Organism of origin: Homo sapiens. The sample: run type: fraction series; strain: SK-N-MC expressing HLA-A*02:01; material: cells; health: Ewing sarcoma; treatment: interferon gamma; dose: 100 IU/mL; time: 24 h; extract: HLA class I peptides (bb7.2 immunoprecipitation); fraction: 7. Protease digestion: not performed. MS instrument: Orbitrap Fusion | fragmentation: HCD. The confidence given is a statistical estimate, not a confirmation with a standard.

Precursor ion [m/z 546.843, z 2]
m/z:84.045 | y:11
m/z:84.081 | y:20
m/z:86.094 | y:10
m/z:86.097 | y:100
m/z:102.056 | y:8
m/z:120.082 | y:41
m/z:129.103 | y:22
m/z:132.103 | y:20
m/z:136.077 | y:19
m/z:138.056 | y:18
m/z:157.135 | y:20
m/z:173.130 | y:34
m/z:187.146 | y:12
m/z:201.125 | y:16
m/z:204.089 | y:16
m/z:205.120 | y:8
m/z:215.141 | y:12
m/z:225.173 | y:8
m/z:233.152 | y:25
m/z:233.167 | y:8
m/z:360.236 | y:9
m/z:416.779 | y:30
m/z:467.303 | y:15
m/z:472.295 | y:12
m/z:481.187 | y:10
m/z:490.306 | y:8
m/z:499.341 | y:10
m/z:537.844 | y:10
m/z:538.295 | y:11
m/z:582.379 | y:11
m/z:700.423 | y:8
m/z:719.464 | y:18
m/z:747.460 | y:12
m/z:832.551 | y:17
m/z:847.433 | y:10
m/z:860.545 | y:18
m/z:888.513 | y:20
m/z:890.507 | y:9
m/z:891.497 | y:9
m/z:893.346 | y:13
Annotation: 84.081 -> immonium K-NH3, 86.097 -> immonium L/I, 120.082 -> immonium F, 132.103 -> y1, 215.141 -> y2-H2O, 233.152 -> y2, 472.295 -> b8-H2O++, 490.306 -> int KTFL, 499.341 -> b4, 537.844 -> prec-H2O++, 582.379 -> b5-H2O, 719.464 -> a6, 747.460 -> b6, 832.551 -> a7, 860.545 -> b7
Candidate peptides:
- RLTKTFLTL | 99%
Modifications: none
Elemental formula: C51H89N13O13
Calculated monoisotopic mass: 1091.6703 Da
Bond coverage: 4 of 8
Protein: COP9 signalosome complex subunit 3 (COPS3, Q9UNS2)
Neutral mass: 1091.671 Da